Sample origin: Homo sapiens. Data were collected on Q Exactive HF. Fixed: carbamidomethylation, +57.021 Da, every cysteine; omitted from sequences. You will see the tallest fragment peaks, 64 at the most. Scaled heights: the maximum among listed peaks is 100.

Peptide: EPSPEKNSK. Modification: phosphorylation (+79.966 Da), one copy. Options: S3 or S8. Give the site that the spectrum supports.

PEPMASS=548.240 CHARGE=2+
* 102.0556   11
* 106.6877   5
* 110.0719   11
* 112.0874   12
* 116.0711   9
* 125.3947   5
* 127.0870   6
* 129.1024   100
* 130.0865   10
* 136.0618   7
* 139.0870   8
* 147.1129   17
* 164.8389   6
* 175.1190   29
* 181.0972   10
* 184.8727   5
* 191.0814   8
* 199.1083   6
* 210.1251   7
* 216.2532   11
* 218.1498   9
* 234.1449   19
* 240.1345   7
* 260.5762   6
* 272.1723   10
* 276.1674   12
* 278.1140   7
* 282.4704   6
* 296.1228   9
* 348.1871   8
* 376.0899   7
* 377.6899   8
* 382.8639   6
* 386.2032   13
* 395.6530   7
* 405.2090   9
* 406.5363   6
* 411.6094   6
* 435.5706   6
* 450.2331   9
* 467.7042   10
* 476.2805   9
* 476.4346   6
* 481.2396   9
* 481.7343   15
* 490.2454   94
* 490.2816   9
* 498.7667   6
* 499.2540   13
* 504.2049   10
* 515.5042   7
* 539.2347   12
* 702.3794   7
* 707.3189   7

The modification is placed on S3, which gives EPS[+79.9663]PEKNSK. With the modification on S3 there is a fit to y2 at 234.1449, y3 at 348.1871 and y4 at 476.2805; with it on S8 there is not.

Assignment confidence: 0.99
Matched peaks: 147.1129 -> y1 | 234.1449 -> y2 | 348.1871 -> y3 | 476.2805 -> y4 | 702.3794 -> y6 | 129.1024 -> y1-H2O | 130.0865 -> y1-NH3 | 386.2032 -> y7-H3PO4 2+ | 296.1228 -> b3-H3PO4 | 376.0899 -> b3-H2O | 102.0556 -> a1 | 199.1083 -> a2 | 499.2540 -> parent-H3PO4 2+ | 539.2347 -> parent-H2O 2+